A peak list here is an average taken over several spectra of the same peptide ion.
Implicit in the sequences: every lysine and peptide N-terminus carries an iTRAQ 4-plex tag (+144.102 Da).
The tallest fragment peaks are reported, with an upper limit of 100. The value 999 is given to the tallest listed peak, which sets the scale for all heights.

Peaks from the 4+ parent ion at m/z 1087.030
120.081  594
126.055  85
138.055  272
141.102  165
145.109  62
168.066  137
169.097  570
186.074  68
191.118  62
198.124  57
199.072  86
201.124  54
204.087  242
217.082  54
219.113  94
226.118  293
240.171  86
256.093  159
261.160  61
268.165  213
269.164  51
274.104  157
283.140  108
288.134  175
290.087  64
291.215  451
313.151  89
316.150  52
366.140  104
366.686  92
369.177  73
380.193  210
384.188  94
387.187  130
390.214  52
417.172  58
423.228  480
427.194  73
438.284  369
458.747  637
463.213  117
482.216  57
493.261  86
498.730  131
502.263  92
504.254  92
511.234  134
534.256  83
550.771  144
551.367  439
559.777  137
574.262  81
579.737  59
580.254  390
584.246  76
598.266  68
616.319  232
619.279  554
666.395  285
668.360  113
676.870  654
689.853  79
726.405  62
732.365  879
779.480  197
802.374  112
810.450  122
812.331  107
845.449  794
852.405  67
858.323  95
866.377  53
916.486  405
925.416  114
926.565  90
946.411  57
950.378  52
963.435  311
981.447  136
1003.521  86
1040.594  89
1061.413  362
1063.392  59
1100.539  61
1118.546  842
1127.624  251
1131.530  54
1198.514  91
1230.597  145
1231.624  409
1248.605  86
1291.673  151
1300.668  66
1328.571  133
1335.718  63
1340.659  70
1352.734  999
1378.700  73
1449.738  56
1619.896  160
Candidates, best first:
* SSANDLLASDIFASEPPGQMS(ph)PTGQPAVPQSNFLDLFK: more likely than not
* SSANDLLASDIFAS(ph)EPPGQMSPTGQPAVPQSNFLDLFK: less likely
* SSANDLLASDIFASEPPGQMSPT(ph)GQPAVPQSNFLDLFK: less likely
Protein match: Disabled homolog 2 (Dab2, P98078)
Location: 448-485
Marked peaks, taking the likeliest candidate: 120.081 [imm. F]; 141.102 [int PA-CO]; 145.109 [tag ion]; 169.097 [int PA]; 191.118 [int FA-CO]; 198.124 [int QP-CO]; 199.072 [int SE-H2O]; 217.082 [int SE]; 219.113 [int FA]; 226.118 [int QP]; 256.093 [int ASD-H2O]; 261.160 [int IF]; 268.165 [int PAV]; 269.164 [int PAV M+1]; 274.104 [int ASD]; 283.140 [int PGQ]; 291.215 [y1]; 313.151 [int PQS]; 316.150 [int SDI]; 380.193 [int PPGQ]; 384.188 [int PTGQ]; 387.187 [int LASD]; 390.214 [b3]; 427.194 [int PQSN]; 438.284 [y2]; 463.213 [int SDIF]; 504.254 [b4]; 511.234 [int PPGQM]; 551.367 [y3]; 574.262 [int PQSNF]; 619.279 [b5]; 666.395 [y4]; 668.360 [y10-NH3++]; 676.870 [y10++]; 726.405 [y11++]; 732.365 [b6]; 779.480 [y5]; 810.450 [y13++]; 845.449 [b7]; 916.486 [b8]; 1003.521 [b9]; 1040.594 [y7]; 1100.539 [b10-H2O]; 1118.546 [b10]; 1127.624 [y8]; 1231.624 [b11]; 1291.673 [y23-H3PO4++]; 1335.718 [y10-NH3]; 1340.659 [y23++]; 1352.734 [y10]; 1378.700 [b12]; 1449.738 [b13]; 1619.896 [y13]

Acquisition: Sample organism: Mus musculus. Fragmentation type: HCD.